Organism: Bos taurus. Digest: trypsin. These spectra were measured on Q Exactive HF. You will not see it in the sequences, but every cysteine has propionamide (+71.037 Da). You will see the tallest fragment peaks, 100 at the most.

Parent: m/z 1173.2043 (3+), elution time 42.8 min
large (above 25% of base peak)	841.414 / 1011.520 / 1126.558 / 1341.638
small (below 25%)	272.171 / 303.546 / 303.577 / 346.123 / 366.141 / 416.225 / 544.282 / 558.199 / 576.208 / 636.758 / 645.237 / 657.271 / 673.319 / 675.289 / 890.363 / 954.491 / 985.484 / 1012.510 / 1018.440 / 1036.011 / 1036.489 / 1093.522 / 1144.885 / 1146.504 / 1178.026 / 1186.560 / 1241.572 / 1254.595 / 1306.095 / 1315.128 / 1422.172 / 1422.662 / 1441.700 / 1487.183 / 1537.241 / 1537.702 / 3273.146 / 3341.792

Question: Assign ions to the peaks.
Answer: {"272.171": "y2", "346.123": "internal SEE", "416.225": "y4", "544.282": "y5", "657.271": "b6-H2O", "673.319": "y6", "675.289": "b6", "841.414": "y8", "890.363": "b8", "954.491": "y9", "985.484": "y19++", "1011.520": "y10", "1018.440": "b9", "1036.011": "y20++", "1093.522": "y21++", "1126.558": "y11", "1146.504": "b10", "1178.026": "y22-NH3++", "1186.560": "y22++", "1241.572": "y23-H2O++", "1254.595": "y12", "1306.095": "y24-NH3++", "1341.638": "y13", "1422.172": "y26++", "1422.662": "y26++ M+1"}

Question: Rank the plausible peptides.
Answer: VSEETESQQQWDTSKGEQVSQN(deam)GLPAEQGSPR, probability 0.98

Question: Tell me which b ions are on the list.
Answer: b6, b8, b9 and b10.